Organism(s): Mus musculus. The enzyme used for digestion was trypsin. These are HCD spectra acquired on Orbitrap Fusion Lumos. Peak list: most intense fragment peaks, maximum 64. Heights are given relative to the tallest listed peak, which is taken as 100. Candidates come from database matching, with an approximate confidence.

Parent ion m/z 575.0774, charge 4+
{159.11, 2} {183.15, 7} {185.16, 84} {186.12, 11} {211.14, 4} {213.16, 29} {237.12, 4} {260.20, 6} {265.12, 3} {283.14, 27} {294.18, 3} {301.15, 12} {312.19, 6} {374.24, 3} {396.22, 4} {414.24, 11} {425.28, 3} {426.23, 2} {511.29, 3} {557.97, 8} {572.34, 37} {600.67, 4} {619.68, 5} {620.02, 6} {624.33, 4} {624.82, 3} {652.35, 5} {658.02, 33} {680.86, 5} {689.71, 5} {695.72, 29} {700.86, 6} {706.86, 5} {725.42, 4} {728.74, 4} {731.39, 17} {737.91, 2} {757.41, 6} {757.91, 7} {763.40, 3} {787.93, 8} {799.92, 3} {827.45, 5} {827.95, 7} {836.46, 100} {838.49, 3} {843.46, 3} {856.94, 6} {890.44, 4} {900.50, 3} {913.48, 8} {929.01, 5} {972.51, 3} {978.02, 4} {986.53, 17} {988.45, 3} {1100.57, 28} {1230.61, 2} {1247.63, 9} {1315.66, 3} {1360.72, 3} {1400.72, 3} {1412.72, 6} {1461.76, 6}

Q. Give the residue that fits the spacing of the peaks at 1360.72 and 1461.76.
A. For a gap of 101.04, the match is threonine (T), with residue mass 101.05.

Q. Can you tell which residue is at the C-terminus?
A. It is lysine (K).

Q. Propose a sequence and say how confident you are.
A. LVIN[Deamidated]GKPITIFQERDPTNIK
Estimated confidence: 98%

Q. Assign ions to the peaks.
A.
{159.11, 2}[n/a] {183.15, 7}[internal-PI-28] {185.16, 84}[a2] {186.12, 11}[internal-GK] {211.14, 4}[internal-PI] {213.16, 29}[b2] {237.12, 4}[n/a] {260.20, 6}[y2] {265.12, 3}[n/a] {283.14, 27}[n/a] {294.18, 3}[internal-PIT-18] {301.15, 12}[internal-N[Deamidated]GK] {312.19, 6}[internal-PIT] {374.24, 3}[y3] {396.22, 4}[n/a] {414.24, 11}[internal-IN[Deamidated]GK] {425.28, 3}[internal-PITI] {426.23, 2}[internal-PTNI] {511.29, 3}[n/a] {557.97, 8}[y14^3+] {572.34, 37}[y5] {600.67, 4}[y15^3+] {619.68, 5}[y16^3+] {620.02, 6}[y16^3+ isotope] {624.33, 4}[n/a] {624.82, 3}[n/a] {652.35, 5}[n/a] {658.02, 33}[y17^3+] {680.86, 5}[y11^2+] {689.71, 5}[n/a] {695.72, 29}[y18^3+] {700.86, 6}[n/a] {706.86, 5}[n/a] {725.42, 4}[n/a] {728.74, 4}[y19^3+] {731.39, 17}[y12^2+] {737.91, 2}[n/a] {757.41, 6}[n/a] {757.91, 7}[n/a] {763.40, 3}[n/a] {787.93, 8}[y13^2+] {799.92, 3}[n/a] {827.45, 5}[y14-18^2+] {827.95, 7}[y14-17^2+] {836.46, 100}[y14^2+] {838.49, 3}[n/a] {843.46, 3}[y7] {856.94, 6}[n/a] {890.44, 4}[n/a] {900.50, 3}[y15^2+] {913.48, 8}[n/a] {929.01, 5}[y16^2+] {972.51, 3}[y8] {978.02, 4}[y17-17^2+] {986.53, 17}[y17^2+] {988.45, 3}[n/a] {1100.57, 28}[y9] {1230.61, 2}[y10-17] {1247.63, 9}[y10] {1315.66, 3}[n/a] {1360.72, 3}[y11] {1400.72, 3}[n/a] {1412.72, 6}[n/a] {1461.76, 6}[y12]

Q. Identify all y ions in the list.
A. y2, y3, y5, y7, y8, y9, y10, y11, y12, y13, y14, y15, y16, y17, y18 and y19.